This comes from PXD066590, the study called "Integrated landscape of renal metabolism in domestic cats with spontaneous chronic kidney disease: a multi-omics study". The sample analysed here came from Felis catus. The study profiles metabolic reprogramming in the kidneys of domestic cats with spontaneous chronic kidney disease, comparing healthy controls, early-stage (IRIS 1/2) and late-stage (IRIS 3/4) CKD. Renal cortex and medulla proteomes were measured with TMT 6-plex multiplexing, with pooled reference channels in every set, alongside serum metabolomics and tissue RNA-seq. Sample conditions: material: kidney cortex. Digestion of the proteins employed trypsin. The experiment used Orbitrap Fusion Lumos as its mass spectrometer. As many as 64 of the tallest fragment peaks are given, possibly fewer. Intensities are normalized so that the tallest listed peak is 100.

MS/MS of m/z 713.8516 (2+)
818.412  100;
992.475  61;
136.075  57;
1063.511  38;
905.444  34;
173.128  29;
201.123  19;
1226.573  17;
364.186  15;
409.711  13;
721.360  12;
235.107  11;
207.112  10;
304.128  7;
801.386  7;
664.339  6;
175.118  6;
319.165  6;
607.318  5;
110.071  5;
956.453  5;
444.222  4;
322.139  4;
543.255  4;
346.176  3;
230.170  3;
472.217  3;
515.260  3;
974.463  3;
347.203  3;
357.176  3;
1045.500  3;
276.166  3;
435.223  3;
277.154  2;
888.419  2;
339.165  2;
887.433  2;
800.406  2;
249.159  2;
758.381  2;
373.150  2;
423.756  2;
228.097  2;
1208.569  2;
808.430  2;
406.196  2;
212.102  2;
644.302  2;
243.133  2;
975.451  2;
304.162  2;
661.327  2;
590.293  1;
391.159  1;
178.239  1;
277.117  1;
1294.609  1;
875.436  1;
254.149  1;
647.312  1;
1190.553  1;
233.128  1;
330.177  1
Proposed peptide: SLYASSPGGPYATR - 0.99
Modifications: none | Elemental formula: C63H95N17O21 | Mass error: -0.1 ppm | Explained intensity: 90% | Cleavages seen: 11 of 13 | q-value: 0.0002 | Taxon: Felis catus | Residues the ladder does not order: S1-L2, P10-Y11
Ions assigned:
818.412  100 <y8>;
992.475  61 <y10>;
136.075  57 <Imm-Y>;
1063.511  38 <y11>;
905.444  34 <y9>;
173.128  29 <a2>;
201.123  19 <b2>;
1226.573  17 <y12>;
364.186  15 <b3>;
409.711  13 <y8^2>;
721.360  12 <y7>;
235.107  11 <YA internal>;
207.112  10 <YA-CO internal>;
304.128  7 <YAS-H2O internal>;
801.386  7 <y8-NH3>;
664.339  6 <y6>;
175.118  6 <y1>;
319.165  6 <unknown>;
607.318  5 <y5>;
110.071  5 <unknown>;
956.453  5 <unknown>;
444.222  4 <y9-H2O^2>;
322.139  4 <YAS internal>;
543.255  4 <PGGPYA internal>;
346.176  3 <b3-H2O>;
230.170  3 <unknown>;
472.217  3 <PGGPY internal>;
515.260  3 <unknown>;
974.463  3 <y10-H2O>;
347.203  3 <y3>;
357.176  3 <unknown>;
1045.500  3 <y11-H2O>;
276.166  3 <y2>;
435.223  3 <b4>;
277.154  2 <LY internal>;
888.419  2 <y9-NH3>;
339.165  2 <unknown>;
887.433  2 <y9-H2O>;
800.406  2 <y8-H2O>;
249.159  2 <LY-CO internal>;
758.381  2 <unknown>;
373.150  2 <unknown>;
423.756  2 <unknown>;
228.097  2 <unknown>;
1208.569  2 <y12-H2O>;
808.430  2 <unknown>;
406.196  2 <unknown>;
212.102  2 <PGG internal>;
644.302  2 <unknown>;
243.133  2 <unknown>;
975.451  2 <y10-NH3>;
304.162  2 <unknown>;
661.327  2 <y13-H2O^2>;
590.293  1 <y5-NH3>;
391.159  1 <unknown>;
178.239  1 <unknown>;
277.117  1 <unknown>;
1294.609  1 <unknown>;
875.436  1 <unknown>;
254.149  1 <unknown>;
647.312  1 <y6-NH3>;
1190.553  1 <unknown>;
233.128  1 <unknown>;
330.177  1 <y3-NH3>